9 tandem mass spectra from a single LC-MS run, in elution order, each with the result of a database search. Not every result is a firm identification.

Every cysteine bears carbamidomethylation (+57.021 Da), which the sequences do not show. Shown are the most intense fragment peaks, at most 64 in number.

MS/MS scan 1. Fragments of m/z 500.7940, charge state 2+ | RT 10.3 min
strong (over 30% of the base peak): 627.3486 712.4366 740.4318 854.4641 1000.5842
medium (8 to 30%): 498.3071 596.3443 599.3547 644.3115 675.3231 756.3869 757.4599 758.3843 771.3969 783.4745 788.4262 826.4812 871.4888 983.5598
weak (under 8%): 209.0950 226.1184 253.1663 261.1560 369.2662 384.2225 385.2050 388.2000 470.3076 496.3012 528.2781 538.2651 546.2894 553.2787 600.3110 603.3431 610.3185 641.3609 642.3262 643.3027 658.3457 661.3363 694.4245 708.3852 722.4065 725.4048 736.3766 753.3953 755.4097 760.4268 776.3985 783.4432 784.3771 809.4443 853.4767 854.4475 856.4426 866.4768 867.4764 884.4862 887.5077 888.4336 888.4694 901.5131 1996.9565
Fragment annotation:
* 261.1560 = y2 +NK
* 788.4262 = y6
* 901.5131 = y7 +L
* 369.2662 = b3 +VLR
* 498.3071 = b4 +E
* 627.3486 = b5 +E
* 740.4318 = b6 +L
* 854.4641 = b7 +N
* 771.3969 = y6-17
* 884.4862 = y7-17
* 610.3185 = b5-17
* 470.3076 = a4
* 599.3547 = a5
* 712.4366 = a6
* 826.4812 = a7
* 1000.5842 = parent
* 528.2781 = int LREE
Best match: VLREELNK [probable]

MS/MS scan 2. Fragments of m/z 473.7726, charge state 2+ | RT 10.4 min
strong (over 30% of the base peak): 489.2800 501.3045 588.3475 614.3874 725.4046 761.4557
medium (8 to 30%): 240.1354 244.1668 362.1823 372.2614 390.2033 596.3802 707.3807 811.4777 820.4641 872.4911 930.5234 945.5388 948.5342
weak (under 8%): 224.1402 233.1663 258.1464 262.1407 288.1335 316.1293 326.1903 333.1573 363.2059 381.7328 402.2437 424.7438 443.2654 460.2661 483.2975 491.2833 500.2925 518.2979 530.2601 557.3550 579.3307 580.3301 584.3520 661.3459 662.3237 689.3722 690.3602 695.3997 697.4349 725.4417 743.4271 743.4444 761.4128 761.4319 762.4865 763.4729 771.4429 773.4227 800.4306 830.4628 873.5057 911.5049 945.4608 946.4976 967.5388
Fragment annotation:
* 244.1668 = y2 +PK
* 372.2614 = y3 +K
* 501.3045 = y4 +E
* 614.3874 = y5 +L
* 761.4557 = y6 +F
* 333.1573 = b3 +GQF
* 800.4306 = b7
* 483.2975 = y4-18
* 596.3802 = y5-18
* 743.4444 = y6-18
* 872.4911 = y7-17
* 316.1293 = b3-17
* 390.2033 = int FLE
* 518.2979 = int FLEK
Best match: GQFLEKPK [probable]

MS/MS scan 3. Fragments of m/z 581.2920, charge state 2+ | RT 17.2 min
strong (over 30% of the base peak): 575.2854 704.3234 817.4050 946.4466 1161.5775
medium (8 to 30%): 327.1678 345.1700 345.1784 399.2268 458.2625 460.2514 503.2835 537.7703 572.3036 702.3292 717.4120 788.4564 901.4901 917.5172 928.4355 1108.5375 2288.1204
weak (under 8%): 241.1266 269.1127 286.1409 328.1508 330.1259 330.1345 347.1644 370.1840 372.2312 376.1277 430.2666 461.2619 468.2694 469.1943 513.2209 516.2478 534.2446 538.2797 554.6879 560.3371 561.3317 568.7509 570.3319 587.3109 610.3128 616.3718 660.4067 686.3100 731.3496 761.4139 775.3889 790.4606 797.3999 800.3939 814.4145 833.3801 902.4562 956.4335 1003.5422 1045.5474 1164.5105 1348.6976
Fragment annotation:
* 347.1644 = y3 +GDR
* 460.2514 = y4 +L
* 704.3234 = y6 +DE
* 817.4050 = y7 +L
* 946.4466 = y8 +E
* 537.7703 = y9^2 +K
* 345.1784 = b3 +SKE
* 458.2625 = b4 +L
* 702.3292 = b6 +DE
* 330.1345 = y3-17
* 286.1409 = y5-18^2
* 686.3100 = y6-18
* 800.3939 = y7-17
* 928.4355 = y8-18
* 327.1678 = b3-18
* 328.1508 = b3-17
* 797.3999 = b7-18
* 430.2666 = a4
* 1161.5775 = parent
Best match: SKELDELGDR [favoured] or SKELEDLGDR [outside chance]
The order of two neighbouring residues is in doubt.

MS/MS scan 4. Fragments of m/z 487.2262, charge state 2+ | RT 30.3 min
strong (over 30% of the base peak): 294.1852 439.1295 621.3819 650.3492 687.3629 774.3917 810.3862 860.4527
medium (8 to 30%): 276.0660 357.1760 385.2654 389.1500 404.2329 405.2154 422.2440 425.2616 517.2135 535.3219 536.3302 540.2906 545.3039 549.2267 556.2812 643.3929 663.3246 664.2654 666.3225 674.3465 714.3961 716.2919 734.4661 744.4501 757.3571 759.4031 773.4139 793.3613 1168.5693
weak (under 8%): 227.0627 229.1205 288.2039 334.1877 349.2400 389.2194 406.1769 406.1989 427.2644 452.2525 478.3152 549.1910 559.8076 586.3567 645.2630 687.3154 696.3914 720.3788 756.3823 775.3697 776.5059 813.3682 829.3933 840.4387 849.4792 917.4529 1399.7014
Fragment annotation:
* 294.1852 = y2 +FK
* 422.2440 = y3 +Q
* 535.3219 = y4 +L
* 650.3492 = y5 +D
* 810.3862 = y6 +C
* 439.1295 = b3 +YCD
* 404.2329 = y3-18
* 405.2154 = y3-17
* 793.3613 = y6-17
* 357.1760 = int DLQ
* 389.1500 = int CDL
* 389.2194 = int LQF
* 517.2135 = int CDLQ
Best match: YCDLQFK [probable]

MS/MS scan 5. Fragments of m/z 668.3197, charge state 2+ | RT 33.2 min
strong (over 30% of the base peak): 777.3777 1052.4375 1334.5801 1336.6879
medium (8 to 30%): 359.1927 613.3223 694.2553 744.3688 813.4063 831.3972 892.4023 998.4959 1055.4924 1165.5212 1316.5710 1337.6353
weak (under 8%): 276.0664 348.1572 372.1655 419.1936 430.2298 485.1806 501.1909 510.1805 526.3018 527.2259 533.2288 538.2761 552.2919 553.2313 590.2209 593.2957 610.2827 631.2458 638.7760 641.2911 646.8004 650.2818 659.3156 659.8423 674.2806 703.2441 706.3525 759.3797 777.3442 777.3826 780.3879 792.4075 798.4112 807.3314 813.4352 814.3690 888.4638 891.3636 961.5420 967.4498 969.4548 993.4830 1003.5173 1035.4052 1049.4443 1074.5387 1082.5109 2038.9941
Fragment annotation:
* 359.1927 = y3 +PDK
* 430.2298 = y4 +A
* 593.2957 = y5 +Y
* 777.3777 = y7 +PS
* 892.4023 = y8 +D
* 1052.4375 = y9 +C
* 1165.5212 = y10 +I
* 1035.4052 = y9-17
* 659.3156 = parent-18^2
* 348.1572 = int PSY
* 419.1936 = int PSYA
Best match: AVICDPSYAPDK [secure]

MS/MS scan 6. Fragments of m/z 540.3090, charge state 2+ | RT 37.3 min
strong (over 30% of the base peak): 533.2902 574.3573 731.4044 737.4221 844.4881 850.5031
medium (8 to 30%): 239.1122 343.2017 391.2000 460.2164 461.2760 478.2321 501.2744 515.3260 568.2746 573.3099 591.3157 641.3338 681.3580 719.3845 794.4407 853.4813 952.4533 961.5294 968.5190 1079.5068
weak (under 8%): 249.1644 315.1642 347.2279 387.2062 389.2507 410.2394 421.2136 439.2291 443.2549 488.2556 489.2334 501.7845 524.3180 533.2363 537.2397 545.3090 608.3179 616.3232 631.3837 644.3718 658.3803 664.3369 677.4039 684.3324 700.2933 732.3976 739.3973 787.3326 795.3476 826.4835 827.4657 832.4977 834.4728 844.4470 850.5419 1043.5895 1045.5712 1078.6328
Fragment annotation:
* 347.2279 = y3 +SIK
* 461.2760 = y4 +N
* 574.3573 = y5 +I
* 737.4221 = y6 +Y
* 850.5031 = y7 +I
* 343.2017 = b3 +TQI
* 443.2549 = y4-18
* 832.4977 = y7-18
* 961.5294 = y8-17
* 488.2556 = b4-18
* 489.2334 = b4-17
* 391.2000 = int YIN
* 478.2321 = int YINS
Best match: TQIYINSIK [probable] or TQLYINSIK [outside chance]
Leucine and isoleucine cannot be told apart here.

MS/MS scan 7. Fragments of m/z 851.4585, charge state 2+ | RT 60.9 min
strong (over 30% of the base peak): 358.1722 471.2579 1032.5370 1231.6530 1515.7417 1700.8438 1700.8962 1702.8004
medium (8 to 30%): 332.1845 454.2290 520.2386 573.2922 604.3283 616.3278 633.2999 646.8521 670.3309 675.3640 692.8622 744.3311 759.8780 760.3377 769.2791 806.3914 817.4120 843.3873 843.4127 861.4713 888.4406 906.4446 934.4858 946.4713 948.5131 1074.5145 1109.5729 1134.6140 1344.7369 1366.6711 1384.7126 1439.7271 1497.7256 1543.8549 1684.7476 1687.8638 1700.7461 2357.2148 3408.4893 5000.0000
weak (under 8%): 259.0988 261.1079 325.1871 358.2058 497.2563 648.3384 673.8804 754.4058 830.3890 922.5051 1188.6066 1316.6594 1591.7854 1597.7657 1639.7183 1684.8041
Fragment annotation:
* 604.3283 = y6
* 675.3640 = y7 +A
* 861.4713 = y9 +SV
* 948.5131 = y10 +S
* 1344.7369 = y14
* 259.0988 = b3 +NSG
* 358.1722 = b4 +V
* 754.4058 = b8
Best match: NSGVVPSISSVAAGDLTK [probable]

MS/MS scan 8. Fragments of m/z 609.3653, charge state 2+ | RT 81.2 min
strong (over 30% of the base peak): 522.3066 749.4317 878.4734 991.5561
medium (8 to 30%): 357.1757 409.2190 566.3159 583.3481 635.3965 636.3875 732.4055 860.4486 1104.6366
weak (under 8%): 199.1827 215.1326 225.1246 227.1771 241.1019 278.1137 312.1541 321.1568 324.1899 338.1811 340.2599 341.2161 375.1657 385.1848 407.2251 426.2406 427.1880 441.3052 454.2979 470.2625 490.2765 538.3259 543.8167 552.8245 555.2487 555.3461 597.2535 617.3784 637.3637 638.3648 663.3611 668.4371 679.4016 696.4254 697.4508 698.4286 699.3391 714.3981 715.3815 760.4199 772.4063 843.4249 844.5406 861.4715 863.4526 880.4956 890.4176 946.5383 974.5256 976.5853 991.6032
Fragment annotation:
* 338.1811 = y2 +YR
* 409.2190 = y3 +A
* 522.3066 = y4 +L
* 635.3965 = y5 +L
* 749.4317 = y6 +N
* 878.4734 = y7 +E
* 991.5561 = y8 +L
* 1104.6366 = y9 +L
* 552.8245 = y9^2
* 227.1771 = b2 +LL
* 340.2599 = b3 +L
* 583.3481 = b5 +EN
* 696.4254 = b6 +L
* 321.1568 = y2-17
* 732.4055 = y6-17
* 860.4486 = y7-18
* 974.5256 = y8-17
* 543.8167 = y9-18^2
* 566.3159 = b5-17
* 679.4016 = b6-17
* 199.1827 = a2
* 555.3461 = a5
* 668.4371 = a6
* 341.2161 = int NLL
* 357.1757 = int LEN
* 470.2625 = int LLEN
Best match: LLLENLLAYR [secure]

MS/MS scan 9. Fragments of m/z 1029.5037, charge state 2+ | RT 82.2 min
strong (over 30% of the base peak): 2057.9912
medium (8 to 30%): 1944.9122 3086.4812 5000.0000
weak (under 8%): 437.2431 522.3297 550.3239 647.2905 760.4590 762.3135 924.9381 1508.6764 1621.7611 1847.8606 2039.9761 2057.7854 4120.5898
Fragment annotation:
* 647.2905 = y5
* 762.3135 = y6 +D
* 1508.6764 = y13
* 1621.7611 = y14 +L
* 1847.8606 = y16 +PE
* 1944.9122 = y17 +P
* 437.2431 = b4
* 550.3239 = b5 +L
* 760.4590 = b7 +PI
* 522.3297 = a5
* 2057.9912 = parent
Best match: LPPELPISNFTSDWNDGR [probable]

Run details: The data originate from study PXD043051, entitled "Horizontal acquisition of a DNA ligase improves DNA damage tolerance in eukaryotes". The sample derives from Adineta vaga. Proteins were proteolysed with trypsin. Acquisition was done on timsTOF Pro.